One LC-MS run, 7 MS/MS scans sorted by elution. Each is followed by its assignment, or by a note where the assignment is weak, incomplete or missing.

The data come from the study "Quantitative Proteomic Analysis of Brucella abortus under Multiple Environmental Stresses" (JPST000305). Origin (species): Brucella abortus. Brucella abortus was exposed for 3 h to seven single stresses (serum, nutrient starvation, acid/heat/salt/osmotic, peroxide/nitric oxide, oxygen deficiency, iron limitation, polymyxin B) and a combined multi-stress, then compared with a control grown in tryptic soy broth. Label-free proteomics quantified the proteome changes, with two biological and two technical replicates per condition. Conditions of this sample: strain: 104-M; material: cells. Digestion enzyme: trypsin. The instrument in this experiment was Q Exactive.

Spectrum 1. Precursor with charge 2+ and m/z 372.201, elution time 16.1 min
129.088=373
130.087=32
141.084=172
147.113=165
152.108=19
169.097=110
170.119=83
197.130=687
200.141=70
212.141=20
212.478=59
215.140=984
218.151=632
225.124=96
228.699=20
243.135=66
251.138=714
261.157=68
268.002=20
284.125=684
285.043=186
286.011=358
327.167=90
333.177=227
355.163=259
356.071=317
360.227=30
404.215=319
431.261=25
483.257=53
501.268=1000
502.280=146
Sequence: ELPADAK
Confidence: 95%
Modifications: none
Explained intensity: 67%
Protein: Succinate--CoA ligase [ADP-forming] subunit beta (sucC, Q57AX2)
Organism: Brucella abortus
What each peak is:
129.088=373 = n/a
130.087=32 = y1-NH3
141.084=172 = n/a
147.113=165 = y1
152.108=19 = n/a
169.097=110 = int PA
170.119=83 = n/a
197.130=687 = n/a
200.141=70 = y2-H2O
212.141=20 = n/a
212.478=59 = n/a
215.140=984 = a2
218.151=632 = y2
225.124=96 = b2-H2O
228.699=20 = n/a
243.135=66 = b2
251.138=714 = y5²⁺
261.157=68 = n/a
268.002=20 = n/a
284.125=684 = int PAD
285.043=186 = n/a
286.011=358 = n/a
327.167=90 = n/a
333.177=227 = y3
355.163=259 = int PADA
356.071=317 = n/a
360.227=30 = n/a
404.215=319 = y4
431.261=25 = n/a
483.257=53 = y5-H2O
501.268=1000 = y5
502.280=146 = n/a

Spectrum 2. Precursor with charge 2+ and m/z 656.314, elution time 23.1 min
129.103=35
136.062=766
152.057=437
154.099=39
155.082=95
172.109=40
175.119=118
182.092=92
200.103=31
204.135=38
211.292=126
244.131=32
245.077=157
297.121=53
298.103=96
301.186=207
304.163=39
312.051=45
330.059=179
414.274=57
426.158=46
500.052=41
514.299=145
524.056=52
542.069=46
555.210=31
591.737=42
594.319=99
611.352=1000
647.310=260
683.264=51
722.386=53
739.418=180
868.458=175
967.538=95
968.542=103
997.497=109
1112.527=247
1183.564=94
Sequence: unassigned

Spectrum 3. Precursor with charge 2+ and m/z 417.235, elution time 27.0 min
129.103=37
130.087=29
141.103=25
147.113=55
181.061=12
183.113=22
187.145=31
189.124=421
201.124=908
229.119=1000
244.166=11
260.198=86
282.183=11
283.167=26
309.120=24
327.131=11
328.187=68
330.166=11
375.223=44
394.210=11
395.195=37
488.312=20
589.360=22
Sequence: unidentified

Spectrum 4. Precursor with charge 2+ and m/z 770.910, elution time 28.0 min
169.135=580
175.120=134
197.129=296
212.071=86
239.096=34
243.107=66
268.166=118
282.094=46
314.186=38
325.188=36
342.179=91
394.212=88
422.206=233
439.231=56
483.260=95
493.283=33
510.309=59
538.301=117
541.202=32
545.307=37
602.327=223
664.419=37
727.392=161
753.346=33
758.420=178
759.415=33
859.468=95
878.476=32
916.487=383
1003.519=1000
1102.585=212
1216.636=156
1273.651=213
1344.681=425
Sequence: no reliable match

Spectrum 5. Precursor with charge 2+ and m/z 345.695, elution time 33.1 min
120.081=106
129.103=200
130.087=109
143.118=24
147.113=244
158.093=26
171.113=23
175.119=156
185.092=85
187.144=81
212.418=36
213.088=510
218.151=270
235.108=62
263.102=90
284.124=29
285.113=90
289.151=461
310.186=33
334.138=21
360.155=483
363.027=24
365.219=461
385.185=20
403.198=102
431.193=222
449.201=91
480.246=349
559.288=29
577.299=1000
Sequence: no reliable match

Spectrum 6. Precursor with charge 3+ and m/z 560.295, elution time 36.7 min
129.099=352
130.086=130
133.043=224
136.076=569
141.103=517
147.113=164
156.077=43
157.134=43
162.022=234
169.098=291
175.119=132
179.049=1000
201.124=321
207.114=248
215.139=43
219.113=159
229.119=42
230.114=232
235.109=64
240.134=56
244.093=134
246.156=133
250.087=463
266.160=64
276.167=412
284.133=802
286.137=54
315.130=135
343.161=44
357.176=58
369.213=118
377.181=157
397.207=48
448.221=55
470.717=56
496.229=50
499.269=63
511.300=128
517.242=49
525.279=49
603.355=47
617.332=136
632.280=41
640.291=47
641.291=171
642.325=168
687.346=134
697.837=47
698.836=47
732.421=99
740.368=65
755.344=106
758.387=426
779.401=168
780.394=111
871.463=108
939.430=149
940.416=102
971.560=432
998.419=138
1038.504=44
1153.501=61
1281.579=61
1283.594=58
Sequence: YATDEKPGTIIVDTR
Confidence: 55%
What each peak is:
129.099=352 = n/a
130.086=130 = n/a
133.043=224 = n/a
136.076=569 = imm Y
141.103=517 = n/a
147.113=164 = n/a
156.077=43 = n/a
157.134=43 = n/a
162.022=234 = n/a
169.098=291 = n/a
175.119=132 = y1
179.049=1000 = n/a
201.124=321 = n/a
207.114=248 = a2
215.139=43 = n/a
219.113=159 = n/a
229.119=42 = n/a
230.114=232 = n/a
235.109=64 = b2
240.134=56 = n/a
244.093=134 = n/a
246.156=133 = n/a
250.087=463 = n/a
266.160=64 = n/a
276.167=412 = y2
284.133=802 = n/a
286.137=54 = n/a
315.130=135 = n/a
343.161=44 = n/a
357.176=58 = n/a
369.213=118 = n/a
377.181=157 = n/a
397.207=48 = n/a
448.221=55 = n/a
470.717=56 = n/a
496.229=50 = n/a
499.269=63 = n/a
511.300=128 = n/a
517.242=49 = n/a
525.279=49 = n/a
603.355=47 = y5
617.332=136 = n/a
632.280=41 = n/a
640.291=47 = n/a
641.291=171 = n/a
642.325=168 = n/a
687.346=134 = n/a
697.837=47 = n/a
698.836=47 = n/a
732.421=99 = n/a
740.368=65 = n/a
755.344=106 = n/a
758.387=426 = n/a
779.401=168 = n/a
780.394=111 = n/a
871.463=108 = n/a
939.430=149 = n/a
940.416=102 = n/a
971.560=432 = y9
998.419=138 = n/a
1038.504=44 = n/a
1153.501=61 = n/a
1281.579=61 = n/a
1283.594=58 = n/a

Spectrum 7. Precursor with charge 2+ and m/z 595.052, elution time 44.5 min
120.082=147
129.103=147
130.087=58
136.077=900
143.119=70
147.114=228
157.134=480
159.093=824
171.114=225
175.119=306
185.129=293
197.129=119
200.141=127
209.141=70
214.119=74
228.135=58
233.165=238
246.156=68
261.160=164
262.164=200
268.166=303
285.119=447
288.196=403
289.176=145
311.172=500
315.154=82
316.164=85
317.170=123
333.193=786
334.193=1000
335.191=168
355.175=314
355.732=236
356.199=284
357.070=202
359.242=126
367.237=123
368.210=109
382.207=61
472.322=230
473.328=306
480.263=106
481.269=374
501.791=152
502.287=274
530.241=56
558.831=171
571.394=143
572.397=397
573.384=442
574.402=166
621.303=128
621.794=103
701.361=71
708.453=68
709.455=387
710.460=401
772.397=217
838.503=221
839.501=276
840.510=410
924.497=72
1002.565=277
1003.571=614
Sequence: no peptide assigned